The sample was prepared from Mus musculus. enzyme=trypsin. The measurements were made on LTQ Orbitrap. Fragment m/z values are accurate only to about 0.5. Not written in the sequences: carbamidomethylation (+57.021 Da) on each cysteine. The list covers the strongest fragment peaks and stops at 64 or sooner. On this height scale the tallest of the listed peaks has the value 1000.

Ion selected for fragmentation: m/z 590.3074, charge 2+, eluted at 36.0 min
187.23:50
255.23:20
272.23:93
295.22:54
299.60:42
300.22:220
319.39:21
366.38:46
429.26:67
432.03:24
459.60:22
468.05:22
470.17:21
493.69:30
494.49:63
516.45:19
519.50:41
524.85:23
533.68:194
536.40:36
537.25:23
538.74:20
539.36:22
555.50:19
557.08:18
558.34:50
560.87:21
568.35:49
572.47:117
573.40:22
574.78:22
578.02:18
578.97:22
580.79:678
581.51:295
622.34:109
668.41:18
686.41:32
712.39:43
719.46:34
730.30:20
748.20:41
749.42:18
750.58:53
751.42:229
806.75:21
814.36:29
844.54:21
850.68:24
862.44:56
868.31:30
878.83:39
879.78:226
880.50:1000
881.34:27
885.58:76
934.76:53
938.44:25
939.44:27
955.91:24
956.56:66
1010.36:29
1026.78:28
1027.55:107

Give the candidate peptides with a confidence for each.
{"LWEEQQAAAK[Label:13C(6)]": 0.99}

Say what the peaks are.
880.50: y8 | 581.51: p-H2O 2+ | 751.42: y7 | 300.22: b2 | 533.68: y9 2+ | 622.34: y6 | 1027.55: b9 | 272.23: a2 | 885.58: b7 | 429.26: b3 | 956.56: b8 | 494.49: y5 | 862.44: y8-H2O | 295.22: y3 | 558.34: b4 | 366.38: y4 | 686.41: b5 | 814.36: b6 | 939.44: b8-NH3 | 881.34: y8 isotope | 938.44: b8-H2O | 668.41: b5-H2O

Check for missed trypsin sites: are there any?
Zero missed sites.